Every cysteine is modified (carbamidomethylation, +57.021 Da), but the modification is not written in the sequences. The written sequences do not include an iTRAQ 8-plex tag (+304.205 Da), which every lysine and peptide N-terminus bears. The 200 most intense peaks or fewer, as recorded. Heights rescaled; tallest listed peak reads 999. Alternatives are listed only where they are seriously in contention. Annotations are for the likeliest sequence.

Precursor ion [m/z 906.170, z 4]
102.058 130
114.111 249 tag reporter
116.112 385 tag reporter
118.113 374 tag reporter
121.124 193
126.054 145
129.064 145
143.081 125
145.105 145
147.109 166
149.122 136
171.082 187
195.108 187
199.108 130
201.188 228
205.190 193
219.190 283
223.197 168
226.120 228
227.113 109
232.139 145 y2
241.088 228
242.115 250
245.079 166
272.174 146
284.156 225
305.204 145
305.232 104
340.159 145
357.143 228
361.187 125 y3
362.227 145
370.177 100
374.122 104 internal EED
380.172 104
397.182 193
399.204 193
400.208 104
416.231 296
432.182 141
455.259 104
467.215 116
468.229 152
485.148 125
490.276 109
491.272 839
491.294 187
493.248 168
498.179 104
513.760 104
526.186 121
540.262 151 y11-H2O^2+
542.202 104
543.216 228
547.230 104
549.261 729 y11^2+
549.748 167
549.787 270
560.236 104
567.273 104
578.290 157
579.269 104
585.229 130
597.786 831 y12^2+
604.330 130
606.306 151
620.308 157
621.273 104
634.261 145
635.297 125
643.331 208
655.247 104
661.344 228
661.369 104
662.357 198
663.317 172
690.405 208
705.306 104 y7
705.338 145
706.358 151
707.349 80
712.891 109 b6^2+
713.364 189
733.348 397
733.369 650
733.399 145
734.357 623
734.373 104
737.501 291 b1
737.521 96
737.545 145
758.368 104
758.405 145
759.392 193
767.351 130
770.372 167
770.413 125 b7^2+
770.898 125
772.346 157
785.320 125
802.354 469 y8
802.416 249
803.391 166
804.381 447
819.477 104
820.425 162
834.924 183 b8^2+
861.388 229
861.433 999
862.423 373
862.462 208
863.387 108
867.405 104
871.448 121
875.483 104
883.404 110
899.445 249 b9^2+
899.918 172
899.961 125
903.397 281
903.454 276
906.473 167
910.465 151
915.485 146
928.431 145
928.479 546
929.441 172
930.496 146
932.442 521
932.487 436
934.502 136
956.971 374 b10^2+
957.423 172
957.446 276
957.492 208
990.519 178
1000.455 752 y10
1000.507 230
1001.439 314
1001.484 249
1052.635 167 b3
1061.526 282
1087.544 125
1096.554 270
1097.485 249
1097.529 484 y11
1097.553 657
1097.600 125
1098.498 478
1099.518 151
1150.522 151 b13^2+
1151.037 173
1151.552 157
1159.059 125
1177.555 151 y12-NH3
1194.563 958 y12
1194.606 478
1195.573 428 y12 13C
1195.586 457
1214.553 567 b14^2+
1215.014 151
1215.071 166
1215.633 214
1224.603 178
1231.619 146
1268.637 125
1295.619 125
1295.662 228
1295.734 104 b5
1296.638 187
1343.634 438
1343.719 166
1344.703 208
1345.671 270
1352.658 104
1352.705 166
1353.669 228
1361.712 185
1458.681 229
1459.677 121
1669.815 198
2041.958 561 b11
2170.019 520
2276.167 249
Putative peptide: KWENEEDEEDEEEQPPPTPASGEEGR
Probability: 0.90
Elemental formula: C138[13C]14H229N39[15N]2O61
Bond coverage: 17 of 25
Source protein: Voltage-gated hydrogen channel 1 (HVCN1, A0ABI7XUI9)
Residues: 55-80

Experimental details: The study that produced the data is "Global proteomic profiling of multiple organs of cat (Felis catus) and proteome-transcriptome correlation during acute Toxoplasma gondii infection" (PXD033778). Sampled organism(s): Felis catus. Conditions of this sample: time: 7 days post-infection. Digestion: trypsin. Measurements were performed with TripleTOF 5600 as the instrument.